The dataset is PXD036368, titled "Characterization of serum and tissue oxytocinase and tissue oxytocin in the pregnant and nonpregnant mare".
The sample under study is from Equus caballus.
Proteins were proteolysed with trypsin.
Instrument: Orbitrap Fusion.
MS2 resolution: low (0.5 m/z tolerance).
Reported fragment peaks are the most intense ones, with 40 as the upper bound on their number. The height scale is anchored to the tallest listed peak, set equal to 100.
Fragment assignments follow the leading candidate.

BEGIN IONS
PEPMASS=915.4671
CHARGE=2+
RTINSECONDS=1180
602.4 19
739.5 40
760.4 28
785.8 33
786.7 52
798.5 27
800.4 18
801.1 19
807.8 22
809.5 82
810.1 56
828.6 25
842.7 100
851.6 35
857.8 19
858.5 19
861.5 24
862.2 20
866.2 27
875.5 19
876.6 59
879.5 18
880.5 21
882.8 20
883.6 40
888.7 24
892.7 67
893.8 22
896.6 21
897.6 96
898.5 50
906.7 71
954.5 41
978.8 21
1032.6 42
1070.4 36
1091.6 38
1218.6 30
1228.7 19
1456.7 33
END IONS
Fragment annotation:
mz,ion
602.4,y5+
739.5,y6+
876.6,y7+
1032.6,y9+
1218.6,y11+
809.5,y14++
866.2,y15++
798.5,b7+
954.5,b9+
1091.6,b10+
1228.7,b11+
1456.7,b13+
842.7,b15++
858.5,y7-H2O+
800.4,y14-H2O++
906.7,prec-H2O++
Ranking:
1) VLHS[Formyl]FGEGVHHLDNLK, high
Elemental formula: C82H124N24O24
Explained intensity: 46%
Backbone bonds with an ion: 9 of 15
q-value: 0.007
Order not fixed by the main ion series: H3-F5, G6-E7, G8-V9, L12-D13, N14-L15